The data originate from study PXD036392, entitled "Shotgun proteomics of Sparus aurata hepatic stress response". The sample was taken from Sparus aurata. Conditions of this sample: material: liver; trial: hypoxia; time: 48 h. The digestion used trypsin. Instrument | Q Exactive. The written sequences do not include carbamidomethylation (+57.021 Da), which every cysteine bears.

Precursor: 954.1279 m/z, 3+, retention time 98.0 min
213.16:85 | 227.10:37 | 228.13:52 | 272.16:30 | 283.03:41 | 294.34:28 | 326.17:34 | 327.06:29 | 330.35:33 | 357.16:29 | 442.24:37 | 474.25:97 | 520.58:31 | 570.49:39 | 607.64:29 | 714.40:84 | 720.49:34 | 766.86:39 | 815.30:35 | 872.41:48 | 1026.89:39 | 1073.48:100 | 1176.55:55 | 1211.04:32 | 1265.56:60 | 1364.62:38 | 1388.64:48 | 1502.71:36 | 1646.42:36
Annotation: 1073.48 is y19^2 | 213.16 is b2 | 714.40 is y6 | 872.41 is y15^2 | 1211.04 is y21^2
Best match: VIVQFQPSSMPDEWGTTQDGQTRPR
Est. probability: 0.60
Alternatives: something else - 0.40
Neutral mass: 2859.362 Da